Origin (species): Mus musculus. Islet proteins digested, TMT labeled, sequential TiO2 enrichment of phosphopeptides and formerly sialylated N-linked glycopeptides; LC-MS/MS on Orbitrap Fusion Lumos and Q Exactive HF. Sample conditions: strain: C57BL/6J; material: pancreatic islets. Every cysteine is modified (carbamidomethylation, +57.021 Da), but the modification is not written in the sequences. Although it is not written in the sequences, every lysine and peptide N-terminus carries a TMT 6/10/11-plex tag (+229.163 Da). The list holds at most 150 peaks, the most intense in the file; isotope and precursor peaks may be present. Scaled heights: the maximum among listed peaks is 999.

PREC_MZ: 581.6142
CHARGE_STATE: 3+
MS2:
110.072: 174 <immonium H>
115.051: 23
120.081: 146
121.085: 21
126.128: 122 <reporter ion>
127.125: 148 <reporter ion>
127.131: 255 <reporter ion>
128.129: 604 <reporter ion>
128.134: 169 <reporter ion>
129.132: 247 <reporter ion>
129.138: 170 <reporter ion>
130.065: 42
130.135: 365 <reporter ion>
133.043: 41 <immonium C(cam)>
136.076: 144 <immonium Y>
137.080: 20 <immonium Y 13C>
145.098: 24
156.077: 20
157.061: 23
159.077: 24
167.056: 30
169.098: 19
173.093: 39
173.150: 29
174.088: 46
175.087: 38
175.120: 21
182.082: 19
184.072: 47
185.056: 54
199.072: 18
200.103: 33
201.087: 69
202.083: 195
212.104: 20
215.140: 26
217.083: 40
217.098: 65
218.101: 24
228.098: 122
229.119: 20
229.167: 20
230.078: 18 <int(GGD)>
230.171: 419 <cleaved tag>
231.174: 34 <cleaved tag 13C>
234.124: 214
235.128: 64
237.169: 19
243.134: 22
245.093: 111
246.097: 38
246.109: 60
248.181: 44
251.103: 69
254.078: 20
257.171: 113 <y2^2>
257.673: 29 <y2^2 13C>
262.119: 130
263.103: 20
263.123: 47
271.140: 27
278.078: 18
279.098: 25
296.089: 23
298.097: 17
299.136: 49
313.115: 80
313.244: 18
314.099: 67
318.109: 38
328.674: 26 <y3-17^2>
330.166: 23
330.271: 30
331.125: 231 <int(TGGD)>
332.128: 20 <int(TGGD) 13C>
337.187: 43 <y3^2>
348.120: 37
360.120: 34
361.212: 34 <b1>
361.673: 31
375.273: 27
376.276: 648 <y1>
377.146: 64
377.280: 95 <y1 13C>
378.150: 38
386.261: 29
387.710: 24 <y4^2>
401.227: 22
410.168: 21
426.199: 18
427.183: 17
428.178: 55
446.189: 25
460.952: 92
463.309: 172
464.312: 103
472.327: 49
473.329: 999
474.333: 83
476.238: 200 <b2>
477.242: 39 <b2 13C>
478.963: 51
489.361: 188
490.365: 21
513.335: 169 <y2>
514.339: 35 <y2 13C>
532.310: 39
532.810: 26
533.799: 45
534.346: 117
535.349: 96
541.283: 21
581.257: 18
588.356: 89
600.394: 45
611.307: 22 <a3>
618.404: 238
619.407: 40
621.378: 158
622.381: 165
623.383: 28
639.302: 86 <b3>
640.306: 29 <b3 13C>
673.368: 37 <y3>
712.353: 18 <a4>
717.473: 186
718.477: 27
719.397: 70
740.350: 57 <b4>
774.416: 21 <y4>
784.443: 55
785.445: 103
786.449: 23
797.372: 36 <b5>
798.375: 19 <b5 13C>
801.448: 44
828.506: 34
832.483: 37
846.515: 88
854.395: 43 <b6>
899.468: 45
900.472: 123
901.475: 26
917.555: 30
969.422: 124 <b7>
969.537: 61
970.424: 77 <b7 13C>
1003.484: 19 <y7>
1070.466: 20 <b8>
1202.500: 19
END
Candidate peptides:
1. MN(deam)YTGGDTCHK | secure
Explained intensity: 43%; Bond coverage: 10 of 10; Source protein: Cation-independent mannose-6-phosphate receptor (Igf2r, Q07113); Residues: 1304-1314; Organism: Mus musculus